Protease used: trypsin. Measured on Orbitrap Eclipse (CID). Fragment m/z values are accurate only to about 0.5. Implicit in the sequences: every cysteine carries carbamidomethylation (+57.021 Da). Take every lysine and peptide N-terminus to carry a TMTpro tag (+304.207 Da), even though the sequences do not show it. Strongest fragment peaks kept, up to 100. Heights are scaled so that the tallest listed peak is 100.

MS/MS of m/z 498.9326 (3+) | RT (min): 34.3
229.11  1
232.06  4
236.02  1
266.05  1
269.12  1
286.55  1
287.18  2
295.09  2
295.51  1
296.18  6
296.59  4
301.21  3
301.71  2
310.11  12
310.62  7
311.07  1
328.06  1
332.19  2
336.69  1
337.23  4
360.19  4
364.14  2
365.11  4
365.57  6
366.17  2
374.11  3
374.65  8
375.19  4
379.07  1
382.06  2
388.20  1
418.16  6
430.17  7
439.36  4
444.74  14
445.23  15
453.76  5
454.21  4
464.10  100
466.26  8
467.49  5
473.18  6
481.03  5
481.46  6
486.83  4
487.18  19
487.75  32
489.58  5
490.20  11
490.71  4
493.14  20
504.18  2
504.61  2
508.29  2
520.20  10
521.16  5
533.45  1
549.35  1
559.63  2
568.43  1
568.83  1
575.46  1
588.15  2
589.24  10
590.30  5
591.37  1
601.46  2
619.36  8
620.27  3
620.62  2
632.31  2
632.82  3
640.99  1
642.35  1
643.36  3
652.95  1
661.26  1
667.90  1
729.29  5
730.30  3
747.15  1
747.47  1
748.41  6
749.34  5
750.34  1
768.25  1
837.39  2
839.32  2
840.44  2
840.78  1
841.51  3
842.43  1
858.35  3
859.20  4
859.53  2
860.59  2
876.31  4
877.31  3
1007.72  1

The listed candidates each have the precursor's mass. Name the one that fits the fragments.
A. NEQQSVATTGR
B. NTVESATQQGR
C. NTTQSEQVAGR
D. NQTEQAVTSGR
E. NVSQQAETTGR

NTVESATQQGR, option B. Matching the b and y ions to the spectrum gives 1 for A, 12 for B, 6 for C, 4 for D and 4 for E.

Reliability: 99%
Assignments: 232.06 y2 +GR; 360.19 y3 +Q; 589.24 y5 +TQ; 295.09 y5^2; 876.31 y8 +ESA; 487.75 y9^2 +V; 520.20 b2 +NT; 619.36 b3 +V; 310.11 b3^2; 748.41 b4 +E; 453.76 b6^2 +SA; 444.74 b6-H2O^2; 374.65 y7^2 or b4^2; 493.14 p-H2O^3; 620.27 b3 M+1; 877.31 y8 M+1